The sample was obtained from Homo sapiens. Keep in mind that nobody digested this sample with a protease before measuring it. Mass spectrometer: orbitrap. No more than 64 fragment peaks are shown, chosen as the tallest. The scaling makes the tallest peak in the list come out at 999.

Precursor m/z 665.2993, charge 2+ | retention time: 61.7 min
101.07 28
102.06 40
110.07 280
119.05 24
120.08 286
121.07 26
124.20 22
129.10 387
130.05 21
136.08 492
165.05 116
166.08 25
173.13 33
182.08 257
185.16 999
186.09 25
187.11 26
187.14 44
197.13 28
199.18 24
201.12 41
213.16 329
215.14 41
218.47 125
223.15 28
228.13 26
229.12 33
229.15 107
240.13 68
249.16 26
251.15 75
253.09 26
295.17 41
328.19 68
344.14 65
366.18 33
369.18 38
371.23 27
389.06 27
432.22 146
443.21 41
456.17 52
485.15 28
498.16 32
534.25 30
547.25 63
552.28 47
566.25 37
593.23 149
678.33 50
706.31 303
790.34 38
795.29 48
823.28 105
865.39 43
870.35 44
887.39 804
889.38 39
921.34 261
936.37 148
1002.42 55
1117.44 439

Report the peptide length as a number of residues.
The peptide has 11 residues.

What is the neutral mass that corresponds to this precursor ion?
Neutral mass = 2 × (m/z − 1.00728) = 1328.584 Da.

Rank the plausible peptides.
VLDDPNEDHLY, 0.99

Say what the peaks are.
| m/z | ion |
|---|---|
| 185.16 | a2 |
| 887.39 | y7 |
| 136.08 | immonium Y |
| 1117.44 | y9 |
| 213.16 | b2 |
| 110.07 | immonium H |
| 182.08 | y1 |
| 593.23 | internal PNEDH |
| 432.22 | y3 |
| 251.15 | internal HL |
| 328.19 | b3 |
| 344.14 | internal LDD |
| 547.25 | y4 |
| 1002.42 | y8 |
| 456.17 | internal DPNE |
| 870.35 | y7-NH3 |
| 201.12 | internal LD-CO |
| 295.17 | y2 |
| 443.21 | b4 |
| 102.06 | immonium E |
| 790.34 | y6 |
| 566.25 | b10-NH3 2+ |
| 366.18 | internal DHL |
| 229.12 | internal LD |
| 253.09 | internal DH |

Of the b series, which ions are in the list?
b2, b3 and b4.

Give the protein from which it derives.
Calcium/calmodulin-dependent protein kinase kinase 2 (CAMKK2, Q96RR4), residues 254 to 264.

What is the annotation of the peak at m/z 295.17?
Ion: y2. m/z: 295.17. Corresponds to the last 2 residues (LY), charge 1+.

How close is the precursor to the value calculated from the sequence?
The computed m/z is 665.3015; the error is therefore -3.3 ppm.